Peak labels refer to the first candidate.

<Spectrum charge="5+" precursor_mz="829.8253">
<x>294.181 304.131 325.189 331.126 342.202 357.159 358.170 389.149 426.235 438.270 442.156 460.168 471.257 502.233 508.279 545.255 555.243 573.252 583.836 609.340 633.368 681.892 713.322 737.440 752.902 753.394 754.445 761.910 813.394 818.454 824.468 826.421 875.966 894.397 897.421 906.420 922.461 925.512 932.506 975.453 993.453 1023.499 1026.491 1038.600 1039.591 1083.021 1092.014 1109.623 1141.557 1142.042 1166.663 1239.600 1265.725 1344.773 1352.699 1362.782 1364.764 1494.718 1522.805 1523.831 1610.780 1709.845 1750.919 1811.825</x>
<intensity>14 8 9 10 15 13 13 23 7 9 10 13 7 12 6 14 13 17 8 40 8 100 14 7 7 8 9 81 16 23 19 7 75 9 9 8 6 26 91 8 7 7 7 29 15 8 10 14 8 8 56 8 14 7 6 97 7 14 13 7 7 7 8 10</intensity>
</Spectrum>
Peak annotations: y2 (294.181), y5 (609.340), y6 (737.440), y7 (824.468), y8 (925.512), y9 (1038.600), y10 (1109.623), y11 (1166.663), y11^2 (583.836), y12 (1265.725), y12^2 (633.368), y13 (1362.782), y13^2 (681.892), y14 (1522.805), y14^2 (761.910), y14^3 (508.279), y15^2 (818.454), y16 (1750.919), y16^2 (875.966), y17^2 (932.506), b4 (331.126), b5 (460.168), b6 (573.252), b9 (894.397), b10 (993.453), b14 (1494.718), b17 (1811.825), b17^2 (906.420), b21^2 (1092.014), b22^2 (1141.557), b31^2 (1610.780), y13-18 (1344.773), y14-18^2 (752.902), y14-17^2 (753.394), b5-18 (442.156), b6-18 (555.243), b10-18 (975.453), b17-18^2 (897.421), b20-17^2 (1026.491), b21-18^2 (1083.021), a6 (545.255), p-17^5 (826.421), int(PVGA) (325.189), int(IDI) (342.202), int(C[Carbamidomethyl]PV) (357.159), int(SGNV) (358.170), int(DIC[Carbamidomethyl]) (389.149), int(PVGAL) (438.270), int(IDIC[Carbamidomethyl]) (502.233), y9 isotope (1039.591), b22^2 isotope (1142.042), y14 isotope (1523.831)
Match: GSGEEIGTYVEKLMTSELSGNVIDIC[Carbamidomethyl]PVGALTSKPFAFK (confidence 99%)
Chemical formula: C184H294N44O60S2
Monoisotopic mass: 4144.0748 Da
Precursor error: +3.7 ppm
Explained intensity: 91%
Bonds covered: 22 of 38
Neutral mass: 4144.090 Da

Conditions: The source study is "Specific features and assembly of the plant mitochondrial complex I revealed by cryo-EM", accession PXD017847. In terms of species, the sample is from Brassica oleracea var. botrytis. Structural study of plant mitochondrial complex I from cauliflower by cryo-electron microscopy, including the carbonic anhydrase domain and an assembly intermediate bound to GLDH. Shotgun proteomics of the purified complex I fraction was used to confirm its protein composition; a single run was deposited. For these measurements the instrument was Q Exactive.